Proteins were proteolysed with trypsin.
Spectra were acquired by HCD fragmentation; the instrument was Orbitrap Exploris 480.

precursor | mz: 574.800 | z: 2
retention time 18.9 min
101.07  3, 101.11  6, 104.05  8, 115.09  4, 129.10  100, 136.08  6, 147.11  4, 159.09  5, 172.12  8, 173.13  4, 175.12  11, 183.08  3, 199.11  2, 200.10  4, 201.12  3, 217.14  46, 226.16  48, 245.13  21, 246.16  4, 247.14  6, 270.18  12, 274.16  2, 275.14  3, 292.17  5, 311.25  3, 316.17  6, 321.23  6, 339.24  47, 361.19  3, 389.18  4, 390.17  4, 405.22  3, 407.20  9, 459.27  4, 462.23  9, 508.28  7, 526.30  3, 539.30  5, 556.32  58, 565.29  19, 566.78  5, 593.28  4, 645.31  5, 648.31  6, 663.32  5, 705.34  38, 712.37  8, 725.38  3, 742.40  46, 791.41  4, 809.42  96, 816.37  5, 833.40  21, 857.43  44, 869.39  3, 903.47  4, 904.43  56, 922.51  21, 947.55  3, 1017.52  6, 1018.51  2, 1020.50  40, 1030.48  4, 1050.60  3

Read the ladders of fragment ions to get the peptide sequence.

Precursor neutral mass is 1147.585 Da (m/z 574.800, charge state 2+).

Series: y; read from: C-terminus; start: water plus a proton (19.018):
y1 175.12: +156.10 = R
y ion 459.27: +284.15 = a gap that may be Q + R (this step gives no order)
y ion 556.32: +97.05 = P
y ion 742.40: +186.08 = W
y ion 857.43: +115.03 = D
y ion 1020.50: +163.07 = Y
Subtracting the last y ion from MH+: 128.09 = K

b series, reading in from the N-terminus, initial value a proton (1.007):
b2 292.17: +291.16 = a gap that may be K + Y (this step gives no order)
b3 407.20: +115.03 = D
b4 593.28: +186.08 = W

Partial sequence: KYDWP(284.15 Da)R.

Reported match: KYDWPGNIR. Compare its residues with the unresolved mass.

GNI accounts for the 284.15 gap (calc. 284.148).
The whole peptide comes to 1147.577 Da, against 1147.585 measured.

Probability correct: 99%
Peak assignments:
101.11  a1
136.08  imm. Y
159.09  imm. W
175.12  y1
274.16  b2-H2O
275.14  b2-NH3
292.17  b2
389.18  b3-H2O
390.17  b3-NH3
407.20  b3
459.27  y4
539.30  y5-NH3
556.32  y5
593.28  b4
725.38  y6-NH3
742.40  y6
857.43  y7
1020.50  y8
Likely interfering peptide: PKIPFGPTYK (2+), giving y1 147.11, b2 226.16, b3 339.24, y4 508.28, y6 712.37, y7 809.42, y8 922.51, y9 1050.60